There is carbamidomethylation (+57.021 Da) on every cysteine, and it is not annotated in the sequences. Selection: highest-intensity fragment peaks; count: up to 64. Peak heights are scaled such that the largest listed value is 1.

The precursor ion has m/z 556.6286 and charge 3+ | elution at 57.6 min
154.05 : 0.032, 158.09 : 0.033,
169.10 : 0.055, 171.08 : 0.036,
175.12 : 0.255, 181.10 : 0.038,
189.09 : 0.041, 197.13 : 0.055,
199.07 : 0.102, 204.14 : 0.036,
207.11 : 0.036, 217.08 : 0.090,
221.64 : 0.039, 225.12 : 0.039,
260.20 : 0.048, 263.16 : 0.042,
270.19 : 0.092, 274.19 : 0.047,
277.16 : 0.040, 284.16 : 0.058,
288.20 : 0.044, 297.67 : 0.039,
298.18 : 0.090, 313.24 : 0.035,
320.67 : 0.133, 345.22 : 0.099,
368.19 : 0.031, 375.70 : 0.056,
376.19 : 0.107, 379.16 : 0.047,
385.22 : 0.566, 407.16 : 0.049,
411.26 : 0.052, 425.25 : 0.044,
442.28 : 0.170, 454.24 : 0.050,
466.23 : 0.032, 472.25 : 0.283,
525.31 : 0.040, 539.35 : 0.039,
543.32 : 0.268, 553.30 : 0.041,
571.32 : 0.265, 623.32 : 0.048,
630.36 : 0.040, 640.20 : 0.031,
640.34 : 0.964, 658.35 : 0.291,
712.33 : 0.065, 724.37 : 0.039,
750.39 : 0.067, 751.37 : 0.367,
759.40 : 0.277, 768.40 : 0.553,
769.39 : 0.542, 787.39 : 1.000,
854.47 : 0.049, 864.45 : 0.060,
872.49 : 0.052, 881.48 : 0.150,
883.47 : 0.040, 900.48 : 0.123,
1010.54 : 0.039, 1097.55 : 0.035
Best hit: RLN(-nh3)SVSELQDTPAVR (70%); anything else (30%)
Labelled peaks:
* 158.09 = y1-NH3
* 169.10 = internal PA
* 175.12 = y1
* 189.09 = internal SE-CO
* 199.07 = internal SE-H2O
* 217.08 = internal SE
* 221.64 = y4++
* 263.16 = y5-H2O++
* 270.19 = b2
* 274.19 = y2
* 277.16 = b5++
* 320.67 = b6++
* 345.22 = y3
* 376.19 = b7-H2O++
* 425.25 = y4-NH3
* 442.28 = y4
* 454.24 = b4
* 525.31 = y5-H2O
* 543.32 = y5
* 553.30 = b5
* 623.32 = b6-NH3
* 640.34 = b6
* 658.35 = y6
* 751.37 = b7-H2O
* 768.40 = y7-H2O
* 769.39 = b7
* 864.45 = b8-H2O
* 881.48 = y8-H2O
* 1010.54 = b9
* 1097.55 = y10-H2O

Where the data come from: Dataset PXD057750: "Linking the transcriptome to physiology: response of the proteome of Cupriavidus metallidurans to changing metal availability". Species sampled: Cupriavidus metallidurans CH34. Cupriavidus metallidurans CH34 and its plasmid-free derivative AE104 were challenged with a toxic metal mix or starved of metals with EDTA and compared with untreated controls. Label-free bottom-up proteomics measured the proteome changes after 3 hours (1.5 cell duplications), in soluble and membrane fractions. Sample details: medium: Tris-buffered mineral salt medium with sodium gluconate. Proteins were proteolysed with trypsin. Instrument and fragmentation method: Orbitrap Exploris 480, HCD.